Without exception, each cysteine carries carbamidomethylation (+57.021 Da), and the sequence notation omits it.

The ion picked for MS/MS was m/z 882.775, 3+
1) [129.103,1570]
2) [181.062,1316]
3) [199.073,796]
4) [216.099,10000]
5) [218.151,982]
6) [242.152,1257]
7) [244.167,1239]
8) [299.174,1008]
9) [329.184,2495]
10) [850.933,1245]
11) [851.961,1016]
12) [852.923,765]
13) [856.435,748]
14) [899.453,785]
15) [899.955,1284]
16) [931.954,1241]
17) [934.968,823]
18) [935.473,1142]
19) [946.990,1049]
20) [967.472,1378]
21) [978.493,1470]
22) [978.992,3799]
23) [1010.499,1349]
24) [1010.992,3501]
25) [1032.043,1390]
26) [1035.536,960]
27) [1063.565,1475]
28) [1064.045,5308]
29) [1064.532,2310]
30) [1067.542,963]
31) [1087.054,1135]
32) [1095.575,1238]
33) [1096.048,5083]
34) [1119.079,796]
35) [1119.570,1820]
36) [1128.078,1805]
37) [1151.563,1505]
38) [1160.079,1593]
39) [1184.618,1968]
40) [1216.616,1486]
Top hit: SQLQGLSASAGLLEQM(ox)RHM(ox)ETQAK
Estimated confidence: toss-up, 60%
Measured neutral mass: 2645.303 Da
Fragment assignments: 218.151 is y2, 1010.499 is y18²⁺, 216.099 is b2, 329.184 is b3, 129.103 is y1-H2O, 199.073 is b2-NH3, 1095.575 is b12-H2O, 242.152 is internal-AGL, 299.174 is internal-LQG

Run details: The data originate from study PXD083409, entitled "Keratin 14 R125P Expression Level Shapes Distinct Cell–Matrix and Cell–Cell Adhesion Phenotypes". Organism of origin: Homo sapiens. Proteolysis: trypsin. For these measurements the instrument was Q Exactive HF.